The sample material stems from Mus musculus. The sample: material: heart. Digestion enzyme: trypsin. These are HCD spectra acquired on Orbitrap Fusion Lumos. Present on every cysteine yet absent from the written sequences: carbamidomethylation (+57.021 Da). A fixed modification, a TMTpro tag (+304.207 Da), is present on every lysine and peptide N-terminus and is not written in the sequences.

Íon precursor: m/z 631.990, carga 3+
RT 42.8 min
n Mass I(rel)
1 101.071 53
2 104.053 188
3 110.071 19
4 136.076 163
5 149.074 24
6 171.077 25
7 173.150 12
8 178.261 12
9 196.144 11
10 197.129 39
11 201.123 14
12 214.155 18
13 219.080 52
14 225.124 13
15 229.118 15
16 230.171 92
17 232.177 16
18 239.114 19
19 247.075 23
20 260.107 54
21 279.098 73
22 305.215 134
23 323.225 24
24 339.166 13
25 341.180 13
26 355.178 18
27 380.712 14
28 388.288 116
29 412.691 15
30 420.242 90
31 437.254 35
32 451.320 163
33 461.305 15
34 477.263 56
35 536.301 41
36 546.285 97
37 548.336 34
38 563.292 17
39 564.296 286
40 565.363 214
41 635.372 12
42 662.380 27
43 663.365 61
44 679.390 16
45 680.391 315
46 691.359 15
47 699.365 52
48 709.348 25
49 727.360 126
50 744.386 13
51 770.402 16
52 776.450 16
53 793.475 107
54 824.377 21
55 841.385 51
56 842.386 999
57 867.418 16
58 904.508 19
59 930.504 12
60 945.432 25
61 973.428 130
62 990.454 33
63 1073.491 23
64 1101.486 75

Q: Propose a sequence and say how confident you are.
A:
1. DGSYDMQIDNK (confidence 0.99)

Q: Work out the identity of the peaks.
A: 451.32 y1 +K, 565.36 y2 +N, 680.39 y3 +D, 793.48 y4 +I, 709.35 y9++, 420.24 b1 +D, 477.26 b2 +G, 564.30 b3 +S, 727.36 b4 +Y, 842.39 b5 +D, 973.43 b6 +M, 1101.49 b7 +Q, 548.34 y2-NH3, 662.38 y3-H2O, 663.37 y3-NH3, 776.45 y4-NH3, 904.51 y5-NH3, 546.29 b3-H2O, 824.38 b5-H2O, 536.30 a3, 699.37 a4, 945.43 a6, 1073.49 a7, 201.12 internal ID-CO, 219.08 internal DM-CO, 229.12 internal ID, 247.08 internal DM, 260.11 internal MQ, 279.10 internal YD, 101.07 imm Q, 104.05 imm M, 136.08 imm Y, 305.22 cleaved tag

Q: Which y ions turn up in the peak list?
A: y1, y2, y3, y4 and y9.

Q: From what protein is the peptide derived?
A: Methylcrotonoyl-CoA carboxylase subunit alpha, mitochondrial (Mccc1, Q99MR8), residues 567 to 577.

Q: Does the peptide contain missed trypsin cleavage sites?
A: None.

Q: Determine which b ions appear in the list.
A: b1, b2, b3, b4, b5, b6 and b7.